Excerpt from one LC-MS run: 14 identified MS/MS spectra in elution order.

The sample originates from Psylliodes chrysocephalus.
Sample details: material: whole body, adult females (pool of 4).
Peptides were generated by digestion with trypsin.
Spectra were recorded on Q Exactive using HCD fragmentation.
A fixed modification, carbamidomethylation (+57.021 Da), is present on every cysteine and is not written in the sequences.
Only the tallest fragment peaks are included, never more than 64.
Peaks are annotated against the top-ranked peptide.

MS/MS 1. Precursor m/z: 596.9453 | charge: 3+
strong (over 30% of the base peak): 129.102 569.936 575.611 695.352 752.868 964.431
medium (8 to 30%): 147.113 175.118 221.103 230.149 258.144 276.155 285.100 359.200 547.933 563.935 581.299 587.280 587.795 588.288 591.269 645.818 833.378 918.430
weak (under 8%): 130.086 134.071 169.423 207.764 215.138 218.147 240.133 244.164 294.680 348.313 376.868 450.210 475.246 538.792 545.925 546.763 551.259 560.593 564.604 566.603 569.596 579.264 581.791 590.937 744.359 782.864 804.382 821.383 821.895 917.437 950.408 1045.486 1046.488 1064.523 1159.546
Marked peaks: 175.118 = y(1) +R; 294.680 = y(4)(2+) +EKR; 359.200 = y(5)(2+) +E; 581.299 = y(9)(2+); 645.818 = y(10)(2+) +E; 695.352 = y(11)(2+) +V; 752.868 = y(12)(2+) +D; 821.383 = y(13)(2+) +H; 547.933 = y(13)(3+); 285.100 = b(2) +M[+15.9949]H; 744.359 = y(12)-NH3(2+); 221.103 = b(2)-CH4SO; 575.611 = precursor-CH4SO(3+); 590.937 = precursor-H2O(3+); 591.269 = precursor-NH3(3+)
Best candidate: M[+15.9949]HDVESELDEEKRR
Match confidence: firm
Alternatives: nothing close
Mods: oxidation on M1; Bonds covered: 8 of 13; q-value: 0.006; Protein match: Paramyosin (PSYICH_LOCUS13448, A0A9P0GES1); Protein positions: 748-761

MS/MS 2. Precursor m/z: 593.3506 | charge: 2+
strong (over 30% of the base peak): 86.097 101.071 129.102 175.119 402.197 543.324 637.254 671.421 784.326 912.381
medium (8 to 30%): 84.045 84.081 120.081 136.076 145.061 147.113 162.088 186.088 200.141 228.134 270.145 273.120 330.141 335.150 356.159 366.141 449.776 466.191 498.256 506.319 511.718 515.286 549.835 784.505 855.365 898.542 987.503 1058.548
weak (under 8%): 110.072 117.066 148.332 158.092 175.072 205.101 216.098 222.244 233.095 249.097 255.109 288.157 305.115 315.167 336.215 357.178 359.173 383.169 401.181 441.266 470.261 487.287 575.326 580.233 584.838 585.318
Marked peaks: 175.119 = y(1) +R; 543.324 = y(5); 671.421 = y(6) +K; 336.215 = y(6)(2+); 784.505 = y(7) +I; 898.542 = y(8) +N; 449.776 = y(8)(2+); 506.319 = y(9)(2+) +L; 549.835 = y(10)(2+) +S; 175.072 = b(2) +SS; 288.157 = b(3) +L; 402.197 = b(4) +N; 515.286 = b(5) +I; 158.092 = y(1)-NH3; 441.266 = y(8)-NH3(2+); 270.145 = b(3)-H2O; 498.256 = b(5)-NH3; 487.287 = a(5); 584.838 = precursor-NH3(2+); 200.141 = int LN-CO; 228.134 = int LN; 315.167 = int SLN; 84.081 = immonium K-NH3; 86.097 = immonium L/I
Best candidate: SSLNIKPVATR
Match confidence: firm
Alternatives: nothing close
Mods: none; Bonds covered: 7 of 10; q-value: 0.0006; Protein match: Cytochrome b5-related protein (PSYICH_LOCUS10420, A0A9P0D0U0); Protein positions: 11-21

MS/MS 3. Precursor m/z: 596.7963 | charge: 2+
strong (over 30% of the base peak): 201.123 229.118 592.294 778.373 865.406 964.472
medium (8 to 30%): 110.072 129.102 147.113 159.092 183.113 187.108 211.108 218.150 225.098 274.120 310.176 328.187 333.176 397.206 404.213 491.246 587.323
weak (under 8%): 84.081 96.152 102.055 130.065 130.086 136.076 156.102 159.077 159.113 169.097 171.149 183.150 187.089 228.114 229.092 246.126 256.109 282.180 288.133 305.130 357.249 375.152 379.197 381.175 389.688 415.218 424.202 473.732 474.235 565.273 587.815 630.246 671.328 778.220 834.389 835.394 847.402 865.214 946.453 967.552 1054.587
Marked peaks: 147.113 = y(1) +K; 218.150 = y(2) +A; 333.176 = y(3) +D; 404.213 = y(4) +A; 491.246 = y(5) +S; 246.126 = y(5)(2+); 592.294 = y(6) +T; 778.373 = y(7) +W; 389.688 = y(7)(2+); 865.406 = y(8) +S; 964.472 = y(9) +V; 229.118 = b(2) +EV; 328.187 = b(3) +V; 415.218 = b(4) +S; 129.102 = y(1)-H2O; 130.086 = y(1)-NH3; 381.175 = y(7)-NH3(2+); 847.402 = y(8)-H2O; 424.202 = y(8)-H2O(2+); 473.732 = y(9)-H2O(2+); 211.108 = b(2)-H2O; 310.176 = b(3)-H2O; 397.206 = b(4)-H2O; 102.055 = a(1); 201.123 = a(2); 159.077 = int SA; 159.113 = int VS-CO; 169.097 = int VS-H2O; 187.108 = int VS; 256.109 = int SW-H2O; 274.120 = int SW; 288.133 = int WT; 375.152 = int TSAD; 474.235 = int VSWT; 84.081 = immonium K-NH3; 159.092 = immonium W
Best candidate: EVVSWTSADAK
Match confidence: firm
Alternatives: nothing close
Mods: none; Bonds covered: 9 of 10; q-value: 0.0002; Protein match: Nucleoside diphosphate kinase (PSYICH_LOCUS7384, A0A9P0CVI2); Protein positions: 197-207

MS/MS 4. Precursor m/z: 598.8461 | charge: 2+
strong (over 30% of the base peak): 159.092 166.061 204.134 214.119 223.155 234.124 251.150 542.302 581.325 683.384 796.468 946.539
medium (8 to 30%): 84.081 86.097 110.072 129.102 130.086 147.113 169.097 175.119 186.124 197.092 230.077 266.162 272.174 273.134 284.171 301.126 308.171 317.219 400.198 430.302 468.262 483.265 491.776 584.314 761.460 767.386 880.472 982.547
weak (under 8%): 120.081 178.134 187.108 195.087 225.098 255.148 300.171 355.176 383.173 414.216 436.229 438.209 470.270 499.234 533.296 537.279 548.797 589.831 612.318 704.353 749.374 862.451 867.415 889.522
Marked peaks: 147.113 = y(1) +K; 204.134 = y(2) +G; 317.219 = y(3) +L; 430.302 = y(4) +L; 761.460 = y(7) +MTV; 889.522 = y(8) +Q; 946.539 = y(9) +G; 542.302 = y(10)(2+) +H; 251.150 = b(2) +LH; 308.171 = b(3) +G; 436.229 = b(4) +Q; 767.386 = b(7) +MTV; 880.472 = b(8) +L; 129.102 = y(1)-H2O; 130.086 = y(1)-NH3; 186.124 = y(2)-H2O; 187.108 = y(2)-NH3; 533.296 = y(10)-H2O(2+); 749.374 = b(7)-H2O; 223.155 = a(2); 195.087 = int HG; 84.081 = immonium K-NH3; 86.097 = immonium L/I; 110.072 = immonium H
Best candidate: LHGQMTVLLGK
Match confidence: firm
Alternatives: nothing close
Mods: none; Bonds covered: 8 of 10; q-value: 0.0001; Protein match: glutathione transferase (PSYICH_LOCUS2917, A0A9P0CLF4); Protein positions: 122-132

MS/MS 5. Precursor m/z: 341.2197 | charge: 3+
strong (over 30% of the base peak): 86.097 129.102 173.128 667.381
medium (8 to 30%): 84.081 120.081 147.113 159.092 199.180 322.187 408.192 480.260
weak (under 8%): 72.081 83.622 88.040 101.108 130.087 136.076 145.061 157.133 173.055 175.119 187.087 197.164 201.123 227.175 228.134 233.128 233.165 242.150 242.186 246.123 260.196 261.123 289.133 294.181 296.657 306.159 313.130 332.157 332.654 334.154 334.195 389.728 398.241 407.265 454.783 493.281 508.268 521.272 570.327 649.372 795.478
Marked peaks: 147.113 = y(1) +K; 260.196 = y(2) +L; 407.265 = y(3) +F; 570.327 = y(4) +Y; 667.381 = y(5) +P; 334.195 = y(5)(2+); 795.478 = y(6) +K; 398.241 = y(6)(2+); 454.783 = y(7)(2+) +I; 227.175 = b(2) +II; 129.102 = y(1)-H2O; 130.087 = y(1)-NH3; 242.186 = y(2)-H2O; 389.728 = y(6)-NH3(2+); 199.180 = a(2); 233.128 = int PY-CO; 261.123 = int PY; 408.192 = int PYF; 521.272 = int PYFL; 84.081 = immonium K-NH3; 86.097 = immonium L/I; 101.108 = immonium K; 120.081 = immonium F; 136.076 = immonium Y
Best candidate: IIKPYFLK
Match confidence: firm
Alternatives: nothing close
Mods: none; Bonds covered: 7 of 7; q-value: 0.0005; Protein match: Receptor expression-enhancing protein (PSYICH_LOCUS10607, A0A9P0CWZ5); Protein positions: 185-192

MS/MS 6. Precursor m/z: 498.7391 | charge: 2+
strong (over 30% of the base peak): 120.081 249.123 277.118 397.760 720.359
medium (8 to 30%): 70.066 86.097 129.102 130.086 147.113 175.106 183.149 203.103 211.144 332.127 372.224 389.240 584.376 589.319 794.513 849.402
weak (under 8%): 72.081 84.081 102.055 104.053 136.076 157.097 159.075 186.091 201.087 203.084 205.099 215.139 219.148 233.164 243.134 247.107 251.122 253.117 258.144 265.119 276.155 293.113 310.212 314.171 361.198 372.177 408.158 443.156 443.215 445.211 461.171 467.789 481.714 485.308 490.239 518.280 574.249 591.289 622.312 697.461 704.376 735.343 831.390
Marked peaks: 147.113 = y(1) +K; 276.155 = y(2) +E; 389.240 = y(3) +L; 518.280 = y(4) +E; 589.319 = y(5) +A; 720.359 = y(6) +M; 849.402 = y(7) +E; 277.118 = b(2) +FE; 408.158 = b(3) +M; 129.102 = y(1)-H2O; 130.086 = y(1)-NH3; 258.144 = y(2)-H2O; 831.390 = y(7)-H2O; 249.123 = a(2); 201.087 = int AE; 203.084 = int MA; 215.139 = int EL-CO; 243.134 = int EL; 314.171 = int AEL; 332.127 = int EMA; 372.177 = int ELE; 443.215 = int AELE; 445.211 = int MAEL; 461.171 = int EMAE; 84.081 = immonium K-NH3; 86.097 = immonium L/I; 102.055 = immonium E; 104.053 = immonium M; 120.081 = immonium F
Best candidate: FEMAELEK
Match confidence: firm
Alternatives: nothing close
Mods: none; Bonds covered: 7 of 7; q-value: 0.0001; Protein match: Uncharacterized protein (PSYICH_LOCUS8518, A0A9P0GG61); Protein positions: 838-845

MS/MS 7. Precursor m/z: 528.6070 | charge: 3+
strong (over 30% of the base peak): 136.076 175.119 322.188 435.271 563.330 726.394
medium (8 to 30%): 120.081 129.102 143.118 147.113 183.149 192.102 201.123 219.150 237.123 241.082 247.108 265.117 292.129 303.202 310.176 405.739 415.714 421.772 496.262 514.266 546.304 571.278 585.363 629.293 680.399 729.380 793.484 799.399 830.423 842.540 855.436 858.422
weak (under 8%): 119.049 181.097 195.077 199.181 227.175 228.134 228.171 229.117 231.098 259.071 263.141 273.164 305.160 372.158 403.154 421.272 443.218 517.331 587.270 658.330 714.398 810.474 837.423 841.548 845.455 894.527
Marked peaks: 175.119 = y(1) +R; 322.188 = y(2) +F; 435.271 = y(3) +I; 563.330 = y(4) +Q; 726.394 = y(5) +Y; 855.436 = y(6) +E; 629.293 = y(10)(2+); 228.171 = b(2) +VK; 729.380 = b(7); 858.422 = b(8) +E; 305.160 = y(2)-NH3; 546.304 = y(4)-NH3; 837.423 = y(6)-H2O; 830.423 = a(8); 201.123 = int VE-CO; 229.117 = int VE; 292.129 = int YQ; 120.081 = immonium F; 136.076 = immonium Y
Best candidate: VKVEDSAEYQIFR
Match confidence: firm
Alternatives: nothing close
Mods: none; Bonds covered: 8 of 12; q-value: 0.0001; Protein match: 10 kDa heat shock protein, mitochondrial (PSYICH_LOCUS6026, A0A9P0CV72); Protein positions: 80-92

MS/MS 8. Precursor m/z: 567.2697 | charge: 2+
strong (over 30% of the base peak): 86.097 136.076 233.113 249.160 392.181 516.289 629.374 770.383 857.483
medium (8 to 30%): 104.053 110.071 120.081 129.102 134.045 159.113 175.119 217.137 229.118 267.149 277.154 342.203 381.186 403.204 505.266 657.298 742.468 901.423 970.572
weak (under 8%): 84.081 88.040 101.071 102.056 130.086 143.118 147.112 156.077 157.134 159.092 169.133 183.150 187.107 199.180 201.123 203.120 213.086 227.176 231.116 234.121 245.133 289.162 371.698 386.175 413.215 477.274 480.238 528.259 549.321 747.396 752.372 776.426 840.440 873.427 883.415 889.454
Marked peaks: 134.045 = y(1) +D; 233.113 = y(2) +V; 381.186 = b(4); 528.259 = b(5) +F; 657.298 = b(6) +E; 770.383 = b(7) +L; 901.423 = b(8) +M; 752.372 = b(7)-H2O; 883.415 = b(8)-H2O; 873.427 = a(8); 86.097 = immonium L/I; 88.040 = immonium D; 102.056 = immonium E; 104.053 = immonium M; 110.071 = immonium H; 120.081 = immonium F
Best candidate: GSVHFELMVD
Match confidence: firm
Alternatives: nothing close
Mods: none; Bonds covered: 6 of 9; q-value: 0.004; Protein match: Sodium/potassium-transporting ATPase subunit beta-2 (PSYICH_LOCUS624, A0A9P0CGP9); Protein positions: 309-318
Another precursor seems to contribute: YLDLILNNR (2+, m/z 567.32): 175.119 = y(1); 277.154 = b(2); 289.162 = y(2); 392.181 = b(3); 403.204 = y(3); 505.266 = b(4); 516.289 = y(4); 629.374 = y(5); 857.483 = y(7); 970.572 = y(8)

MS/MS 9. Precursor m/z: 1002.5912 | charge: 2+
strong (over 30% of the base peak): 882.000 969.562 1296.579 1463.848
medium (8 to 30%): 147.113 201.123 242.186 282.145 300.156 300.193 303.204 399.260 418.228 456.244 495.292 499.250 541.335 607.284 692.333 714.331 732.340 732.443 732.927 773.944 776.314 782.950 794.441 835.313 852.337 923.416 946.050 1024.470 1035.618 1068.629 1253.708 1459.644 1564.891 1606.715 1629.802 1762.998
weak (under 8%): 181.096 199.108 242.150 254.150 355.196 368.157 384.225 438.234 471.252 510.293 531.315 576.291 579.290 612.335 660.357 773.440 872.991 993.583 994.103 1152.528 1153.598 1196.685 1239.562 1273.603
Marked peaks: 147.113 = y(1) +K; 303.204 = y(3) +GV; 418.228 = y(4) +D; 531.315 = y(5) +I; 660.357 = y(6) +E; 773.440 = y(7) +L; 969.562 = y(9) +PV; 1068.629 = y(10) +V; 1196.685 = y(11) +Q; 1253.708 = y(12) +G; 1463.848 = y(14) +PI; 1564.891 = y(15) +T; 782.950 = y(15)(2+); 1762.998 = y(17) +PT; 882.000 = y(17)(2+); 946.050 = y(18)(2+) +K; 242.186 = b(2) +IK; 541.335 = b(5) +PTT; 1035.618 = b(10); 773.944 = y(15)-H2O(2+); 872.991 = y(17)-H2O(2+); 993.583 = precursor-H2O(2+); 181.096 = int PT-H2O; 199.108 = int PT; 282.145 = int PTT-H2O; 300.156 = int PTT; 495.292 = int PIGQV; 510.293 = int PTTPI
Best candidate: IKPTTPIGQVPVLEIDGVK
Match confidence: firm
Alternatives: nothing close
Mods: none; Bonds covered: 14 of 18; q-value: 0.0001; Protein match: glutathione transferase (PSYICH_LOCUS2917, A0A9P0CLF4); Protein positions: 43-61
Another precursor seems to contribute: SLVVFYGSQTGTGEEFAGR (2+, m/z 1002.99): 201.123 = b(2); 300.193 = b(3); 399.260 = b(4); 579.290 = y(5); 923.416 = y(9); 1024.470 = y(10); 1152.528 = y(11); 1239.562 = y(12); 1296.579 = y(13); 1459.644 = y(14); 1606.715 = y(15)

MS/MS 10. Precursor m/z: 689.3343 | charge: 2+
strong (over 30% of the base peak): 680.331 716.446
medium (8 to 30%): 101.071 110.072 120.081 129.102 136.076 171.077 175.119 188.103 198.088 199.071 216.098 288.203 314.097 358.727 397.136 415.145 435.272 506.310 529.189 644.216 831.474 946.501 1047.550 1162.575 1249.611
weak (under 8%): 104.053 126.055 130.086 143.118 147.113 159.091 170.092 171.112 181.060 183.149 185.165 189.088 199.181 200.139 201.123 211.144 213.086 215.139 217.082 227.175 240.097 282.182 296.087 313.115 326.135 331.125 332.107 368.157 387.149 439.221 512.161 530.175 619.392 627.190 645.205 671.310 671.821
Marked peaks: 175.119 = y(1) +R; 288.203 = y(2) +L; 435.272 = y(3) +F; 506.310 = y(4) +A; 619.392 = y(5) +L; 716.446 = y(6) +P; 358.727 = y(6)(2+); 831.474 = y(7) +D; 946.501 = y(8) +D; 1047.550 = y(9) +T; 1162.575 = y(10) +D; 1249.611 = y(11) +S; 216.098 = b(2) +QS; 331.125 = b(3) +D; 198.088 = b(2)-H2O; 199.071 = b(2)-NH3; 313.115 = b(3)-H2O; 314.097 = b(3)-NH3; 415.145 = b(4)-NH3; 529.189 = b(5)-H2O; 530.175 = b(5)-NH3; 644.216 = b(6)-H2O; 645.205 = b(6)-NH3; 101.071 = a(1); 188.103 = a(2); 680.331 = precursor-H2O(2+); 183.149 = int PL-CO; 189.088 = int DT-CO; 211.144 = int PL; 213.086 = int DP; 217.082 = int DT; 282.182 = int PLA; 332.107 = int DTD; 120.081 = immonium F
Best candidate: QSDTDDPLAFLR
Match confidence: firm
Alternatives: nothing close
Mods: none; Bonds covered: 11 of 11; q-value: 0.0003; Protein match: UV excision repair protein RAD23 (PSYICH_LOCUS12371, A0A9P0D8S6); Protein positions: 205-216

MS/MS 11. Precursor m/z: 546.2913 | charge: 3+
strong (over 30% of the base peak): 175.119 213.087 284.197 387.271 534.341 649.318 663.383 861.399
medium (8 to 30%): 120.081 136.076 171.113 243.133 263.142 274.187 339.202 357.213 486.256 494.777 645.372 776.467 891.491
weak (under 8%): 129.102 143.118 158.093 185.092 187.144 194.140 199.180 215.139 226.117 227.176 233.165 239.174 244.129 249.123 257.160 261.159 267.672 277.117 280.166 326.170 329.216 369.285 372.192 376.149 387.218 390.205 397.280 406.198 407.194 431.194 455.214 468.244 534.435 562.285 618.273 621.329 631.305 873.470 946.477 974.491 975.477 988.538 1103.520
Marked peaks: 175.119 = y(1) +R; 274.187 = y(2) +V; 387.271 = y(3) +L; 194.140 = y(3)(2+); 534.341 = y(4) +F; 267.672 = y(4)(2+); 663.383 = y(5) +E; 776.467 = y(6) +I; 891.491 = y(7) +D; 988.538 = y(8) +P; 494.777 = y(8)(2+); 244.129 = b(2) +DK; 357.213 = b(3) +L; 486.256 = b(4) +E; 649.318 = b(5) +Y; 861.399 = b(7) +PD; 974.491 = b(8) +I; 1103.520 = b(9) +E; 158.093 = y(1)-NH3; 257.160 = y(2)-NH3; 645.372 = y(5)-H2O; 226.117 = b(2)-H2O; 339.202 = b(3)-H2O; 468.244 = b(4)-H2O; 631.305 = b(5)-H2O; 329.216 = a(3); 185.092 = int PD-CO; 213.087 = int PD; 215.139 = int LE-CO; 233.165 = int FL-CO; 243.133 = int LE; 249.123 = int EF-CO; 261.159 = int FL; 277.117 = int EF; 326.170 = int PDI; 372.192 = int IEF-H2O; 376.149 = int YPD; 390.205 = int IEF; 406.198 = int LEY; 455.214 = int PDIE; 120.081 = immonium F; 136.076 = immonium Y
Best candidate: DKLEYPDIEFLVR
Match confidence: firm
Alternatives: nothing close
Mods: none; Bonds covered: 11 of 12; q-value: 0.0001; Protein match: Glucose-methanol-choline oxidoreductase N-terminal domain-containing protein (PSYICH_LOCUS8790, A0A9P0GFY0); Protein positions: 407-419

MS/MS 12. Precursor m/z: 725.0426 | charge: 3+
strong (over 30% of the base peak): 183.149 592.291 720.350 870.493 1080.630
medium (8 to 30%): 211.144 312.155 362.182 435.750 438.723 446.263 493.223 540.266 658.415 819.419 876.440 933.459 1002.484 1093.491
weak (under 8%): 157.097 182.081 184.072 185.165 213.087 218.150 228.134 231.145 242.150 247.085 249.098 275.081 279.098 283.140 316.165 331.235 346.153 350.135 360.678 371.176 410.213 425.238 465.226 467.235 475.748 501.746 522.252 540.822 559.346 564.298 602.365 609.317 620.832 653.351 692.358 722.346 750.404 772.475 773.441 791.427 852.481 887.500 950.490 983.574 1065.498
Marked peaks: 218.150 = y(2) +AK; 331.235 = y(3) +L; 446.263 = y(4) +D; 559.346 = y(5) +L; 658.415 = y(6) +V; 773.441 = y(7) +D; 870.493 = y(8) +P; 435.750 = y(8)(2+); 983.574 = y(9) +L; 1080.630 = y(10) +P; 540.822 = y(10)(2+); 620.832 = y(11)(2+) +C; 249.098 = b(2) +[-17.0265]-QH; 362.182 = b(3) +L; 493.223 = b(4) +M; 592.291 = b(5) +V; 720.350 = b(6) +Q; 360.678 = b(6)(2+); 819.419 = b(7) +V; 410.213 = b(7)(2+); 876.440 = b(8) +G; 438.723 = b(8)(2+); 933.459 = b(9) +G; 467.235 = b(9)(2+); 1093.491 = b(10) +C; 852.481 = y(8)-H2O; 465.226 = a(4); 564.298 = a(5); 692.358 = a(6); 791.427 = a(7); 1065.498 = a(10); 157.097 = int VG; 183.149 = int PL-CO; 211.144 = int PL; 213.087 = int PD; 228.134 = int VQ; 275.081 = int GGC; 312.155 = int PDV; 371.176 = int CPL; 425.238 = int LPDV; 540.266 = int PDVLD; 653.351 = int PDVLDL
Best candidate: [-17.0265]-QHLMVQVGGCPLPDVLDLAK
Match confidence: firm
Alternatives: nothing close
Mods: cyclisation to pyroglutamate on the N-terminus; Bonds covered: 17 of 19; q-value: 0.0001; Protein match: N-acetylneuraminate lyase (PSYICH_LOCUS182, A0A9P0CFJ9); Protein positions: 76-95

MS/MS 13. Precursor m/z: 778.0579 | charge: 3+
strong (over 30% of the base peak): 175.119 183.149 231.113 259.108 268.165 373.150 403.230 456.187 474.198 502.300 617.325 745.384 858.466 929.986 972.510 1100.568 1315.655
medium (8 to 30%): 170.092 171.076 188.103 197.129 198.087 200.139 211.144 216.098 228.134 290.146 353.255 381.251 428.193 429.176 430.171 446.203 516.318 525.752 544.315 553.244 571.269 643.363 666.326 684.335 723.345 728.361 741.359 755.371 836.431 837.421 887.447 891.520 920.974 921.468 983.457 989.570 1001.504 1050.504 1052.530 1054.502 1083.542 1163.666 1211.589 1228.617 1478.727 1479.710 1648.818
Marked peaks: 175.119 = y(1) +R; 290.146 = y(2) +D; 403.230 = y(3) +L; 502.300 = y(4) +V; 617.325 = y(5) +D; 745.384 = y(6) +Q; 858.466 = y(7) +I; 972.510 = y(8) +N; 1100.568 = y(9) +Q; 1228.617 = y(10) +Q; 1315.655 = y(11) +S; 1478.727 = y(12) +Y; 1648.818 = y(14) +GL; 929.986 = y(16)(2+) +PI; 259.108 = b(2) +[-17.0265]-QF; 373.150 = b(3) +N; 474.198 = b(4) +T; 684.335 = b(6) +PI; 741.359 = b(7) +G; 728.361 = y(6)-NH3; 1083.542 = y(9)-NH3; 920.974 = y(16)-H2O(2+); 921.468 = y(16)-NH3(2+); 456.187 = b(4)-H2O; 553.244 = b(5)-H2O; 666.326 = b(6)-H2O; 723.345 = b(7)-H2O; 836.431 = b(8)-H2O; 837.421 = b(8)-NH3; 231.113 = a(2); 446.203 = a(4); 183.149 = int PI-CO; 188.103 = int NT-CO; 198.087 = int NT-H2O; 200.139 = int NI-CO; 211.144 = int PI; 216.098 = int NT; 228.134 = int NI; 268.165 = int PIG; 381.251 = int PIGL; 544.315 = int PIGLY
Best candidate: [-17.0265]-QFNTPIGLYSQQNIQDVLDR
Match confidence: firm
Alternatives: nothing close
Mods: cyclisation to pyroglutamate on the N-terminus; Bonds covered: 17 of 19; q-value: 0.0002; Protein match: Zasp-like motif domain-containing protein (PSYICH_LOCUS12608, A0A9P0GDG0); Protein positions: 8-27

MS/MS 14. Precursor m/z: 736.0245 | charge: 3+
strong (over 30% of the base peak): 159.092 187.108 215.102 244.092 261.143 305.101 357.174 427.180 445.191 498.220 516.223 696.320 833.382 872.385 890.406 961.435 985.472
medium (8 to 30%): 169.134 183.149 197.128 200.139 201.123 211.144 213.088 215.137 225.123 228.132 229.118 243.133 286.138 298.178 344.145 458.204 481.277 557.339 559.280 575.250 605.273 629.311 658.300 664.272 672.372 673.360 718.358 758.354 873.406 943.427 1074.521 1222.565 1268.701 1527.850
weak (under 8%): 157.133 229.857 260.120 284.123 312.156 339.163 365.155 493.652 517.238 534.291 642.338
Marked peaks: 261.143 = y(2) +LE; 215.102 = b(2) +DV; 344.145 = b(3) +E; 445.191 = b(4) +T; 516.223 = b(5) +A; 629.311 = b(6) +I; 758.354 = b(7) +E; 985.472 = b(9) +NI; 243.133 = y(2)-H2O; 427.180 = b(4)-H2O; 498.220 = b(5)-H2O; 187.108 = a(2); 183.149 = int IP-CO; 200.139 = int NI-CO; 201.123 = int SL; 211.144 = int IP; 228.132 = int NI; 229.118 = int VE; 244.092 = int EN; 286.138 = int LDG; 339.163 = int IEN-H2O; 357.174 = int IEN; 458.204 = int PSLC; 605.273 = int PSLCF; 718.358 = int PSLCFL
Best candidate: DVETAIENIPSLCFLDGALE
Match confidence: good
Alternatives: nothing close
Mods: only the fixed ones; Bonds covered: 8 of 19; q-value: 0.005; Protein match: Transcription factor CBF/NF-Y/archaeal histone domain-containing protein (PSYICH_LOCUS15480, A0A9P0GGM5); Protein positions: 103-122